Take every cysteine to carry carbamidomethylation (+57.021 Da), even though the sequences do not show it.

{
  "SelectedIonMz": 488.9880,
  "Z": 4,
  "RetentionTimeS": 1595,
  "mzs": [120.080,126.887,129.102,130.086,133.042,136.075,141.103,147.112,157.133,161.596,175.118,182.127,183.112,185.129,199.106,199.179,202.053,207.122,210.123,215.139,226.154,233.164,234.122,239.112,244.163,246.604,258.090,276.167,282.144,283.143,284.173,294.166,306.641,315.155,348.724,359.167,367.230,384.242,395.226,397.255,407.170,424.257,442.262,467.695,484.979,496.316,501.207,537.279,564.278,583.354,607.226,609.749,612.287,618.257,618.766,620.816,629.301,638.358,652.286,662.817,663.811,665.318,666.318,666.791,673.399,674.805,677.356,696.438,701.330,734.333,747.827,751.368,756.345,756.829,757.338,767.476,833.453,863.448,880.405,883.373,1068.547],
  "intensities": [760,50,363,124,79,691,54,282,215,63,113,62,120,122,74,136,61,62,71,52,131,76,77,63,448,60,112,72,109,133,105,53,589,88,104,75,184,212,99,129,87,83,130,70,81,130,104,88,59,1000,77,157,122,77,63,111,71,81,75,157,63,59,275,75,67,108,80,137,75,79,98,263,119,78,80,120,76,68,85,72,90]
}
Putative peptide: KTHFDPCPHDLYPTPK, probability 90%
Modifications: only the fixed ones; Mass error: -1.1 ppm; Explained intensity: 42%; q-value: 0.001; Protein: Cathepsin B-like cysteine proteinase 6 (cpr-6, P43510); Protein positions: 217-232; Species: Caenorhabditis elegans; Observed mass: 1951.923 Da; Residues the ladder does not order: K1-D5, P6-D10, P13-T14
Peaks accounted for:
imm. F	120.080
imm. Y	136.075
b5-17^2	306.641
y2	244.163
y1-18	129.102
y1	147.112
y11^2	662.817
b10-17^2	609.749
y2-18	226.154
y4	442.262
y1-17	130.086
b12^2	756.345
b11^2	674.805
int THFD	501.207
b12-17^2	747.827
b5^2	315.155
y4-18	424.257
imm. C(cam)	133.042
b10^2	618.257
int PCPHD	607.226
b5	629.301
y5-18^2	294.166

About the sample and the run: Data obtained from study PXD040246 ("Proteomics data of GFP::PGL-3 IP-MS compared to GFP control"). The sample was sourced from Caenorhabditis elegans. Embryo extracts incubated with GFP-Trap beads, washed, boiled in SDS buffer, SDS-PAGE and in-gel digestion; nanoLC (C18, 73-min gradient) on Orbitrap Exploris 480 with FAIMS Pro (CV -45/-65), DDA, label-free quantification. Experimental condition: material: embryos; treatment: heat stress (26 °C); extract: GFP-Trap immunoprecipitation. Digestion protease: trypsin. MS instrument: Orbitrap Exploris 480 | fragmentation: HCD.